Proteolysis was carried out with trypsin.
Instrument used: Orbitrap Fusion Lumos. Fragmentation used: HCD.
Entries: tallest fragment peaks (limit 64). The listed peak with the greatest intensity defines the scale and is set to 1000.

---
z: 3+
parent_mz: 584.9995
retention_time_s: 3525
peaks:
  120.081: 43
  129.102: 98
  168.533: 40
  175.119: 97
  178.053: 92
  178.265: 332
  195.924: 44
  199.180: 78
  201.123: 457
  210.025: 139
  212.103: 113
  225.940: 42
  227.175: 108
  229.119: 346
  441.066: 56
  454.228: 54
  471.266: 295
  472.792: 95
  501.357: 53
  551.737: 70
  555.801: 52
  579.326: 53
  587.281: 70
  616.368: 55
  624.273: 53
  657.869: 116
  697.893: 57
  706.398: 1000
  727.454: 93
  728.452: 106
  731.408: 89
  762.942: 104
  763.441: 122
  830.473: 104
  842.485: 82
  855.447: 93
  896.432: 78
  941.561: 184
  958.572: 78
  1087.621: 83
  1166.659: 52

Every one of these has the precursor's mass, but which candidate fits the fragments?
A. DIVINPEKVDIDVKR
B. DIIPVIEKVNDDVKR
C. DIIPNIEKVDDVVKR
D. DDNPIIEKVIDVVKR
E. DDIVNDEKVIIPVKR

Option C.

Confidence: 99%
Peak annotations: {"175.119": "y1 +R", "501.357": "y4 +VVK", "616.368": "y5 +D", "731.408": "y6 +D", "830.473": "y7 +V", "958.572": "y8 +K", "1087.621": "y9 +E", "657.869": "y11++ +NI", "706.398": "y12++ +P", "762.942": "y13++ +I", "229.119": "b2 +DI", "471.266": "y8-NH3++", "697.893": "y12-NH3++", "201.123": "a2", "579.326": "parent-NH3+++", "199.180": "int(II-CO)", "212.103": "int(PN)", "227.175": "int(II)", "454.228": "int(PNIE)", "763.441": "y13++ iso1"}